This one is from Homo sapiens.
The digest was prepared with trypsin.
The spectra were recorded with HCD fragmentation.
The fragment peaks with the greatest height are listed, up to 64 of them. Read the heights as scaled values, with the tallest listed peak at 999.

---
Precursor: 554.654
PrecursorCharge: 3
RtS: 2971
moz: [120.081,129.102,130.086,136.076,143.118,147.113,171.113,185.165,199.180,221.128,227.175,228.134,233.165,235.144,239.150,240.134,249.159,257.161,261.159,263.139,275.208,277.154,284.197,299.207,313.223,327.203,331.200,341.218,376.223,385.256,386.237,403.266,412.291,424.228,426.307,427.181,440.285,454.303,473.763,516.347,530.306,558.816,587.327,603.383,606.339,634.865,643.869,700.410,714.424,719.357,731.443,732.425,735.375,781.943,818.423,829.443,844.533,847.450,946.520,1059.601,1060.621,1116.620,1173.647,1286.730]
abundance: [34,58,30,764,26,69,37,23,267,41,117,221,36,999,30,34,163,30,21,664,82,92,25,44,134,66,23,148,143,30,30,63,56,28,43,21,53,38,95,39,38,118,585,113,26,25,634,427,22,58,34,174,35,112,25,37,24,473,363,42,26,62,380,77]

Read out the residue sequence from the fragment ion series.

Neutral mass 1660.940 Da (precursor m/z 554.654, 3+).

The y-ion series, read from the C-terminus, with a start of 19.018 (water plus a proton):
y1 147.113: +128.095 = K
y2 275.208: +128.095 = K
y3 403.266: +128.058 = Q
y4 516.347: +113.081 = L/I
y5 603.383: +87.036 = S
y6 732.425: +129.042 = E
y7 847.450: +115.025 = D
y8 946.520: +99.070 = V
y9 1059.601: +113.081 = L/I
y10 1116.620: +57.019 = G
y11 1173.647: +57.027 = G
y12 1286.730: +113.083 = L/I
MH+ - last y ion: 375.22 = a gap of unknown composition

Series: b; read from: N-terminus; start: a proton (1.007):
b2 263.139: +262.132 = possibly V + Y (order not shown)
b3 376.223: +113.084 = L/I

So far the sequence reads {262.132}LLGGLVDESLQKK, with masses in place of the unread parts. Leu and Ile weigh the same, so both are written L.

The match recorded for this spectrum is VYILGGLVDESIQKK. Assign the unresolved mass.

262.132 = VY (calculated 262.132)
Peptide mass: 1660.940 Da (calculated).

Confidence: confident
Peak labels:
- y1-H2O, 129.102
- y1-NH3, 130.086
- imm(Y), 136.076
- LG-CO internal, 143.118
- y1, 147.113
- LG internal, 171.113
- IL-CO internal, 199.180
- IL internal, 227.175
- LGG internal, 228.134
- a2, 235.144
- YI-CO internal, 249.159
- QK internal, 257.161
- b2, 263.139
- y2, 275.208
- YI internal, 277.154
- ILG internal, 284.197
- GGLV internal, 327.203
- ILGG internal, 341.218
- b3, 376.223
- y3-H2O, 385.256
- y3-NH3, 386.237
- y3, 403.266
- y7²⁺, 424.228
- y8²⁺, 473.763
- y4, 516.347
- y9²⁺, 530.306
- y10²⁺, 558.816
- y11²⁺, 587.327
- y5, 603.383
- y12-H2O²⁺, 634.865
- y12²⁺, 643.869
- y13²⁺, 700.410
- y6, 732.425
- y14²⁺, 781.943
- y7-H2O, 829.443
- y7, 847.450
- y8, 946.520
- y9, 1059.601
- y10, 1116.620
- y11, 1173.647
- y12, 1286.730